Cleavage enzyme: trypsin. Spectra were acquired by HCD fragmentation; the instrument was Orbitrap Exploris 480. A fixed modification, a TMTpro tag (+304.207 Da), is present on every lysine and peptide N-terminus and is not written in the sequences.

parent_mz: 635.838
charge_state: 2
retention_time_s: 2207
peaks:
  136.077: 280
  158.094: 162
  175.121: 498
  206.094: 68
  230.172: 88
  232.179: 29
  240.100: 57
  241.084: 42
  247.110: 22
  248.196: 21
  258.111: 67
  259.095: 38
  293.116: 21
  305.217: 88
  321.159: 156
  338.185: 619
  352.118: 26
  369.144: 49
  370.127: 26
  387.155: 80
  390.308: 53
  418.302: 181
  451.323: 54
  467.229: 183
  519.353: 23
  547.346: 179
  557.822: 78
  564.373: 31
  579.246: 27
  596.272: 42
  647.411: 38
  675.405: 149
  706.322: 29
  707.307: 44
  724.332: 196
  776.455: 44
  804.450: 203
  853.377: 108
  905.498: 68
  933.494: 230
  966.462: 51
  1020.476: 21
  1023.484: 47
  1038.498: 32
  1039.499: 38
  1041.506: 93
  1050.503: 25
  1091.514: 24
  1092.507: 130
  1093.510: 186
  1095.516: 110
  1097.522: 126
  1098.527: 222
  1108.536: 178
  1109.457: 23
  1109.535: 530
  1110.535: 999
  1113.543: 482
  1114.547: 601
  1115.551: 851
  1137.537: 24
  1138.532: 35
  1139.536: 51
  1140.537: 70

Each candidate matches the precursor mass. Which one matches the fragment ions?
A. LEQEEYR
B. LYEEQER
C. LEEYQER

Answer: A (LEQEEYR).

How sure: 99%
Matched peaks: y2 = 338.185; y1 = 175.121; imm Y = 136.077; b5 = 933.494; b4 = 804.450; y5 = 724.332; y3 = 467.229; b1 = 418.302; b2 = 547.346; y1-NH3 = 158.094; y2-NH3 = 321.159; b3 = 675.405; y6 = 853.377; intact tag = 305.217; internal-EQE = 387.155; a5 = 905.498; a1 = 390.308; internal-EQE-H2O = 369.144; a4 = 776.455; y5-NH3 = 707.307; y4 = 596.272; a3 = 647.411; y5-H2O = 706.322; y4-NH3 = 579.246; a2 = 519.353